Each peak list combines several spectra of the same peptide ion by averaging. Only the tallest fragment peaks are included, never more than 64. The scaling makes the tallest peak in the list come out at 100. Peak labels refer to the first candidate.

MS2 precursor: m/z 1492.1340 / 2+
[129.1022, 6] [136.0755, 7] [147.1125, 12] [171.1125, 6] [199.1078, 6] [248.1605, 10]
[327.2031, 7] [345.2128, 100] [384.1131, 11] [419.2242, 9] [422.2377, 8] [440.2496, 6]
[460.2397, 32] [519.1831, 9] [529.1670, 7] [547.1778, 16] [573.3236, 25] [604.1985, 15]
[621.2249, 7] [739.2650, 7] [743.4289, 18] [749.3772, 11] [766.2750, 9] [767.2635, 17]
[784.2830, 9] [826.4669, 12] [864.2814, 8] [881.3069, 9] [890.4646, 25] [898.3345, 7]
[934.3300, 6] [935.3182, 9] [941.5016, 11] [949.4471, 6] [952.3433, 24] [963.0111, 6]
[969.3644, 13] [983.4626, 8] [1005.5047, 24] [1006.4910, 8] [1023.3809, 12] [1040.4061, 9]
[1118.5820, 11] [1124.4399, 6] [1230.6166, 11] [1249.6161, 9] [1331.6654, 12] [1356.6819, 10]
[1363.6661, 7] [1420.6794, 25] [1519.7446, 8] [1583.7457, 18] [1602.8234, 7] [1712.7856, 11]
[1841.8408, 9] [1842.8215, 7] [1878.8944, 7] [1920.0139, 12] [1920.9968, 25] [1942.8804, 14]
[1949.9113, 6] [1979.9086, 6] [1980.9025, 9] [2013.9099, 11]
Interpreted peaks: y1 +K = 147.1125 | y2 +T = 248.1605 | y3 +P = 345.2128 | y4 +D = 460.2397 | y5 +L = 573.3236 | y7 +GI = 743.4289 | y8 +M[Oxidation] = 890.4646 | y10 +ID = 1118.5820 | y11 +M = 1249.6161 | y12 +N = 1363.6661 | y13 +G = 1420.6794 | y14 +Y = 1583.7457 | y15 +E = 1712.7856 | y16 +E = 1841.8408 | y17 +T = 1942.8804 | y18 +A = 2013.9099 | b7 = 621.2249 | b8 +Y = 784.2830 | y1-18 = 129.1022 | y3-18 = 327.2031 | y8-64 = 826.4669 | y9-64 = 941.5016 | y13-64 = 1356.6819 | y14-64 = 1519.7446 | y17-64 = 1878.8944 | y18-64 = 1949.9113 | b5-17 = 384.1131 | b6-17 = 547.1778 | b7-17 = 604.1985 | b8-18 = 766.2750 | b8-17 = 767.2635 | b9-18 = 881.3069 | b10-18 = 952.3433 | b11-18 = 1023.3809 | internal-GI = 171.1125 | internal-PT = 199.1078 | imm. Y = 136.0755 | y16+i = 1842.8215
First choice: GGDGNYGYN[Deamidated]AATEEYGNMIDM[Oxidation]GILDPTK, 98%
Mods: deamidation on N9 and oxidation on M21 | Chemical formula: C126H187N31O49S2 | Monoisotopic mass: 2982.2535 Da | Matched intensity: 69% | Backbone bonds with an ion: 18 of 27 | Residues whose order the peaks leave open: G1-G7, N9-A10, I19-D20, G22-I23

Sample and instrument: The biological source of the sample is Escherichia coli. Note that fragmentation was by HCD.